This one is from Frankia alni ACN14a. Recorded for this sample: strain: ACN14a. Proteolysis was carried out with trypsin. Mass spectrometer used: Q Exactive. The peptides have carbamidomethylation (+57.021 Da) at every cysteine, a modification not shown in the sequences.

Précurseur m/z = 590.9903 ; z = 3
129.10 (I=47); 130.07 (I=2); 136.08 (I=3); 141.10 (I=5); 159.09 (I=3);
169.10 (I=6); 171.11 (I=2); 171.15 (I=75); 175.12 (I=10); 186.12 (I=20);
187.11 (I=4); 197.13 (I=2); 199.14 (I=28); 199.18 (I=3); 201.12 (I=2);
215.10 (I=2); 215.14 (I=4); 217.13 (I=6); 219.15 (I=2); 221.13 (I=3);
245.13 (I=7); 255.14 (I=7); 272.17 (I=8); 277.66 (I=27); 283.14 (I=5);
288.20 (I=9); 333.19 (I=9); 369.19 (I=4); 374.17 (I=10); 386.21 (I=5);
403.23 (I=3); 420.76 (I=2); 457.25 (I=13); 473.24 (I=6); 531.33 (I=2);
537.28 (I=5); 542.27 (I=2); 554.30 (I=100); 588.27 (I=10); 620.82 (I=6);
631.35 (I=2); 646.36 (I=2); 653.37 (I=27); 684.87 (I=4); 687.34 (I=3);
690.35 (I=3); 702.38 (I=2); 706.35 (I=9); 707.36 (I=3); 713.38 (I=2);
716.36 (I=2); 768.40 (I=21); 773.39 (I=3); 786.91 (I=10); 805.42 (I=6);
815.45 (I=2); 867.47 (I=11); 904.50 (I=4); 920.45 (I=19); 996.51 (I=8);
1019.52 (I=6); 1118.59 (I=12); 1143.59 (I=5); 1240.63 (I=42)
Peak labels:
- 175.12: y1 +R
- 272.17: y2 +P
- 386.21: y3 +N
- 457.25: y4 +A
- 554.30: y5 +P
- 277.66: y5²⁺
- 653.37: y6 +V
- 768.40: y7 +D
- 867.47: y8 +V
- 996.51: y9 +E
- 1143.59: y10 +F
- 1240.63: y11 +P
- 620.82: y11²⁺
- 684.87: y12²⁺ +K
- 713.38: y13²⁺ +G
- 786.91: y14²⁺ +F
- 199.14: b2 +VV
- 403.23: b4 +FG
- 531.33: b5 +K
- 904.50: b8 +PFE
- 1118.59: b10 +VD
- 255.14: y2-NH3
- 369.19: y3-NH3
- 537.28: y5-NH3
- 171.15: a2
- 141.10: int PA-CO
- 169.10: int PA
- 186.12: int GK
- 187.11: int VD-CO
- 197.13: int VP
- 215.10: int VD
- 217.13: int PF-CO
- 245.13: int PF
- 283.14: int PAN
- 333.19: int FGK
- 374.17: int PFE
- 473.24: int PFEV
- 588.27: int PFEVD
Top hit: VVFGKPFEVDVPANPR
Reliability: high, 99%
Modified residues: none; Formula: C83H127N21O22; Monoisotopic mass: 1769.9465 Da; Cleavages seen: 14 of 15; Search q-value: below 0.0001; Observed mass: 1769.949 Da; Order taken from the database: none